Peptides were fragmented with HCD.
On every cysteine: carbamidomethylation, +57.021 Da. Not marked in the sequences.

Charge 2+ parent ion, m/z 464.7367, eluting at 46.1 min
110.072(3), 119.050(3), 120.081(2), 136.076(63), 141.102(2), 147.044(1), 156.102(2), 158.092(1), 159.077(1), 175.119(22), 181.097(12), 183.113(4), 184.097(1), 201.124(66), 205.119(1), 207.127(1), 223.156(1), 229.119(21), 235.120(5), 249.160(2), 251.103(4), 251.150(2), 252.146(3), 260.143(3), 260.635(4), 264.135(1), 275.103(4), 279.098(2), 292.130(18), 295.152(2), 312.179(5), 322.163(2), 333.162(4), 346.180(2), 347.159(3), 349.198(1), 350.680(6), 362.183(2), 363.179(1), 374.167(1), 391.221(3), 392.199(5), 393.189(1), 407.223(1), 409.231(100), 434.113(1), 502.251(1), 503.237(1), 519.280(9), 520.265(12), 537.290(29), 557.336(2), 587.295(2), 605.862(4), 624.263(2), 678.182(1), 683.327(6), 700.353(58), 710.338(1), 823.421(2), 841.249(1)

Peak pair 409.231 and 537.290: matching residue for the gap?
Here the gap is 128.059, a match for glutamine (Q) with its residue mass of 128.059.

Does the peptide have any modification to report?
No reportable modification.

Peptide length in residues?
7 residues long.

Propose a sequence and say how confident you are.
DLYQPHR, 99%

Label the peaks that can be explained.
imm(H) at 110.072; imm(Y) at 136.076; y1-NH3 at 158.092; y1 at 175.119; a2 at 201.124; b2 at 229.119; internal PH at 235.120; y4-NH3(2+) at 260.635; internal YQ-CO at 264.135; internal YQ at 292.130; y2-NH3 at 295.152; y2 at 312.179; y5(2+) at 350.680; internal QPH at 363.179; y3-H2O at 391.221; y6(2+) at 407.223; y3 at 409.231; y4-H2O at 519.280; y4-NH3 at 520.265; y4 at 537.290; y5-NH3 at 683.327; y5 at 700.353

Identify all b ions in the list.
b2.

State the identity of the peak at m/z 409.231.
Peak m/z 409.231 -> y3: the last 3 residues (PHR), charge 1+.

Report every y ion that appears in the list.
y1, y2, y3, y4, y5 and y6.